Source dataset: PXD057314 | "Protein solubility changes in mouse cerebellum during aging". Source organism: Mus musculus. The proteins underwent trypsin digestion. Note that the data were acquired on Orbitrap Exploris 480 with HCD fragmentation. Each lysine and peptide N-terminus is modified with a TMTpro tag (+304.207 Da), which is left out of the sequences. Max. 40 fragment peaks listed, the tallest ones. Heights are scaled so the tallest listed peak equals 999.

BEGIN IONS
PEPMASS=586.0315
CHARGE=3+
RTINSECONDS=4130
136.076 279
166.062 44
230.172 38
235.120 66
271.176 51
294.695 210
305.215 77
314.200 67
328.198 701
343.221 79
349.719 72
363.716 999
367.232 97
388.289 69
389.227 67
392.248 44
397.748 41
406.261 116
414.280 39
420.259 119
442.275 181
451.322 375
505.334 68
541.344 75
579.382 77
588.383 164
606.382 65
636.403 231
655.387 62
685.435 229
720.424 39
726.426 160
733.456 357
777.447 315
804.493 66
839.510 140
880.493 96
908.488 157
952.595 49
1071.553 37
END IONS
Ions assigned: 271.176 = b2++ | 305.215 = cleaved tag | 328.198 = b3++ | 363.716 = b4++ | 367.232 = y4++ | 414.280 = a1 | 420.259 = b5++ | 442.275 = b1 | 451.322 = y1 | 541.344 = b2 | 579.382 = y2 | 636.403 = y3 | 655.387 = b3 | 726.426 = b4 | 733.456 = y4 | 804.493 = y5 | 839.510 = b5 | 952.595 = b6
ID: HVNALIAPGQK
Confidence: 99%
Competing matches: none close
PTMs: only the fixed ones
Calculated mass: 1755.0652 Da
Error: +4.2 ppm
Matched intensity: 62%
Bond coverage: 10 of 10
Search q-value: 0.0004
Neutral mass: 1755.073 Da
Order not fixed by the main ion series: none